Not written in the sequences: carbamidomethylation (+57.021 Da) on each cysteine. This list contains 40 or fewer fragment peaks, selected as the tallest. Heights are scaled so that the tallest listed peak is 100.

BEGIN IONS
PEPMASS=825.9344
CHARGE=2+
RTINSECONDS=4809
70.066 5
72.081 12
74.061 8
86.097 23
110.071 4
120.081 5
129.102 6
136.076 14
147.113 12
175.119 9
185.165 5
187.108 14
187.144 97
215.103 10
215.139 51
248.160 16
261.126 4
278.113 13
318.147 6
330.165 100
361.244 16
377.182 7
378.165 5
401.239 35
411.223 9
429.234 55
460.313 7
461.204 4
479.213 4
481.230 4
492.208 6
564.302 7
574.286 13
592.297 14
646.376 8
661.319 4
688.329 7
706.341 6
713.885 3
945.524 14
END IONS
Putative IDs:
* TIDVYNPTTGEVLTK (99%)
Mods: none
Theoretical neutral mass: 1649.8512 Da
Error: +1.8 ppm
Backbone bonds with an ion: 10 of 14
Species: Cryptococcus neoformans
Observed mass: 1649.854 Da
Stretches of unproven order: T1-I2, P7-T9, G10-E11
Assignments: 147.113 (y(1)); 248.160 (y(2)); 361.244 (y(3)); 460.313 (y(4)); 646.376 (y(6)); 945.524 (y(9)); 215.139 (b(2)); 330.165 (b(3)); 429.234 (b(4)); 592.297 (b(5)); 706.341 (b(6)); 129.102 (y(1)-18); 411.223 (b(4)-18); 574.286 (b(5)-18); 688.329 (b(6)-18); 74.061 (a(1)); 187.144 (a(2)); 401.239 (a(4)); 564.302 (a(5)); 187.108 (internal DV-28); 215.103 (internal DV); 278.113 (internal YN); 377.182 (internal VYN); 378.165 (internal DVY); 492.208 (internal DVYN); 70.066 (P immonium); 72.081 (V immonium); 86.097 (L/I immonium); 136.076 (Y immonium)

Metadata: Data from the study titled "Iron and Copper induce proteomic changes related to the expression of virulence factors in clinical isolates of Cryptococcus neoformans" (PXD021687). organism=Cryptococcus neoformans VNI. The study asks how combined iron and copper exposure changes the cytoplasmic proteome of two clinical isolates of Cryptococcus neoformans var. grubii VNI with high and low pathogenicity. Each isolate was grown in minimal medium with or without 50 µM iron plus 500 µM copper, in four biological replicates, and the conditions were compared by label-free quantitative proteomics. The sample: strain: clinical isolate 2807 (VNI); material: cytoplasmic protein extract of yeast cells; medium: minimal medium. Digestion of the proteins employed trypsin. The instrument used was Q Exactive HF.